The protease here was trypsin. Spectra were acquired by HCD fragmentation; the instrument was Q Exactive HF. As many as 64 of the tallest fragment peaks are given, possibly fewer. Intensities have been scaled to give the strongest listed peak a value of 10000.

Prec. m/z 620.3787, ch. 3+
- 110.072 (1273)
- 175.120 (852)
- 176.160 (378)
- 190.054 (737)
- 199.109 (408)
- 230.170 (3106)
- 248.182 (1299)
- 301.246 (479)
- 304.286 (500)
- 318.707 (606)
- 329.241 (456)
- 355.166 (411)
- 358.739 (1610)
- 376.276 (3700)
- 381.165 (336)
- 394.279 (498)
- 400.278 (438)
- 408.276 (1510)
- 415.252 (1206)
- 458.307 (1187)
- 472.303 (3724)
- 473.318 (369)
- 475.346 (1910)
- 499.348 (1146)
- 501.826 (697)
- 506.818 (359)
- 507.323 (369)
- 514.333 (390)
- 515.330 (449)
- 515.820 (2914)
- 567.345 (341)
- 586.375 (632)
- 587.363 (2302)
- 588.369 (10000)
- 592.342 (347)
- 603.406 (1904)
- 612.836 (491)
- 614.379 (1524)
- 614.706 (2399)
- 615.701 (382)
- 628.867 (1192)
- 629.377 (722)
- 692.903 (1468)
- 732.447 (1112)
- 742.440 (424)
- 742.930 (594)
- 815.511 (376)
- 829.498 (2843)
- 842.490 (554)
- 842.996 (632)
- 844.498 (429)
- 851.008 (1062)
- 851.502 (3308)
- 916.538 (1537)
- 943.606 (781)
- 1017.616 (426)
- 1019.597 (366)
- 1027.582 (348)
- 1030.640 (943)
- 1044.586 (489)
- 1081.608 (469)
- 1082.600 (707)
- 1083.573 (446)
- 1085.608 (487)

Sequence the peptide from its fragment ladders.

Precursor m/z 620.3787, charge 3+, neutral mass 1858.114 Da.

y ladder, starting at 19.018 for water plus a proton, read from the C-terminus:
y1 376.276: +357.258 = K(+229.16)
y2 475.346: +99.070 = V
y3 603.406: +128.060 = Q
y4 732.447: +129.041 = E
y5 829.498: +97.051 = P
y6 916.538: +87.040 = S
y7 1044.586: +128.048 = Q
MH+ - last y ion: 814.54 = a gap of unknown composition

b ions in order from the N-terminus, measured from a proton (1.007):
b? 943.606: +942.599 = a gap of unknown composition
b? 1030.640: +87.034 = S

Result: {814.54}QSPEQVK[TMT6plex], incomplete where a mass is shown.

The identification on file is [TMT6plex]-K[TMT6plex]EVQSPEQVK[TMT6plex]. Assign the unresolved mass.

[TMT6plex]-K[TMT6plex]EV weighs 814.532, for the gap of 814.54.
The whole peptide comes to 1858.113 Da, against 1858.114 measured.

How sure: 99%
Identified fragments: 230.170 intact tag; 358.739 b2^2; 376.276 y1; 408.276 b3^2; 415.252 y5^2; 472.303 b4^2; 475.346 y2; 506.818 b5-H2O^2; 507.323 b5-H2O^2 M+1; 515.820 b5^2; 586.375 y3-NH3; 603.406 y3; 614.379 precursor-H2O^3; 614.706 precursor-NH3^3; 628.867 b7^2; 692.903 b8^2; 732.447 y4; 742.440 b9^2; 829.498 y5; 916.538 y6; 943.606 b4; 1027.582 y7-NH3; 1030.640 b5; 1044.586 y7